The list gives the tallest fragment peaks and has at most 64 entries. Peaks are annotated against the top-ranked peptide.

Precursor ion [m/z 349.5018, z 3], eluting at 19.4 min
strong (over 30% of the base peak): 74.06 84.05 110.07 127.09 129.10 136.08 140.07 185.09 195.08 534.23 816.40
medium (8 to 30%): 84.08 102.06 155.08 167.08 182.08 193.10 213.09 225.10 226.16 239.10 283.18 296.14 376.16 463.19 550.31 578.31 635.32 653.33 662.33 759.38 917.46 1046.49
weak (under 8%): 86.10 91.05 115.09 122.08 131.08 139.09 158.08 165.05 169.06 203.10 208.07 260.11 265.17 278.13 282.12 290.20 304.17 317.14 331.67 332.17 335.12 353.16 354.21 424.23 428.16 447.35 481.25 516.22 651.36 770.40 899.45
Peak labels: y1 (182.08) | y2 (239.10) | y3 (376.16) | y4 (463.19) | y5 (534.23) | y6 (662.33) | y6++ (331.67) | y7 (759.38) | y8 (816.40) | y9 (917.46) | y5-H2O (516.22) | y9-H2O (899.45) | b2-H2O (213.09) | b7-H2O (653.33) | a1 (102.06) | a2 (203.10) | p (1046.49) | int(ASH-H2O) (278.13) | int(SHG) (282.12) | int(GPK) (283.18) | int(ASH) (296.14) | int(ASHG) (353.16) | int(GPKA) (354.21) | int(KASH) (424.23) | int(PKASHG) (578.31) | immonium E-H2O (84.05) | immonium K-NH3 (84.08) | immonium H (110.07) | immonium Y (136.08)
Possible identities:
1. ETGPKASHGY (99%)
Mods: none; Theoretical neutral mass: 1045.4829 Da; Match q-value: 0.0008

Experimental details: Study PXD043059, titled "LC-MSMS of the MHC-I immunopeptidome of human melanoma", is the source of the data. This one is from Homo sapiens. Recorded for this sample: extract: MHC class I immunoprecipitated peptides. No protease digestion was performed before the peptides were measured. The instrument in this experiment was orbitrap.